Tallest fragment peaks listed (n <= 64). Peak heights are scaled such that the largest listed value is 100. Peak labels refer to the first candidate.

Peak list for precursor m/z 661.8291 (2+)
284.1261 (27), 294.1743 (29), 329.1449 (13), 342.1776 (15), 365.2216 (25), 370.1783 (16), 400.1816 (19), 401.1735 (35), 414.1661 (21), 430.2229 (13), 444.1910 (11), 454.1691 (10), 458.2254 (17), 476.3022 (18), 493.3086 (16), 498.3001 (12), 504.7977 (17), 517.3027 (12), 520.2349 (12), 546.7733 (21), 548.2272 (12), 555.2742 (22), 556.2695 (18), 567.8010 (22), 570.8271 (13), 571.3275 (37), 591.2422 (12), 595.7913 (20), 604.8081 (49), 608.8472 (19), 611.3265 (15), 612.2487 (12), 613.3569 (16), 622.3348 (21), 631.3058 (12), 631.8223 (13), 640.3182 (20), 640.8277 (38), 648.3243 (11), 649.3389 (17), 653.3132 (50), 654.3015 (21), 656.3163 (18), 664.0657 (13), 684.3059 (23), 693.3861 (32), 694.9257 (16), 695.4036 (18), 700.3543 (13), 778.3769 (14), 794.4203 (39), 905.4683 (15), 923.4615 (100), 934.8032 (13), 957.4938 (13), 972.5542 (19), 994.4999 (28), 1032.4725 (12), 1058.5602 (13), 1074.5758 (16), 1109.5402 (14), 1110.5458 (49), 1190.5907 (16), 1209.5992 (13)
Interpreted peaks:
294.1743  y2
329.1449  b3
365.2216  y3
400.1816  b4
493.3086  y4
555.2742  y10²⁺
595.7913  y11-H2O²⁺
604.8081  y11²⁺
612.2487  b6-H2O
653.3132  parent-NH3²⁺
693.3861  y6
905.4683  y8-H2O
923.4615  y8
994.4999  y9
1109.5402  y10
1190.5907  y11-H2O
Proposed peptide: (+43.01)-AVDAETAEKAFK (good, 85%); else another sequence or form (speculative, 15%)
Molecular formula: C57H91N15O21
Calculated mass: 1321.6514 Da
Explained intensity: 34%
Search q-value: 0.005
Protein match: Immunoglobulin G-binding protein G (spg, P06654)
Residues: 316-327
Observed mass: 1321.644 Da

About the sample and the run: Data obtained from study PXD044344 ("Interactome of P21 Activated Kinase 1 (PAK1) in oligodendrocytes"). The material is from Rattus norvegicus. The study asks which proteins bind P21-activated kinase 1 (PAK1) in oligodendrocytes, to find candidate regulators that keep PAK1 inactive during myelin formation. PAK1 was immunoprecipitated from primary rat oligodendrocyte cultures and its binding partners were identified by mass spectrometry. Sample details: material: primary oligodendrocyte culture cells; treatment: anti-PAK1 immunoprecipitation; time: 4 days in vitro; extract: PAK1 immunoprecipitate, in-gel trypsin digest. The protease here was trypsin. The mass spectrometer was timsTOF Pro.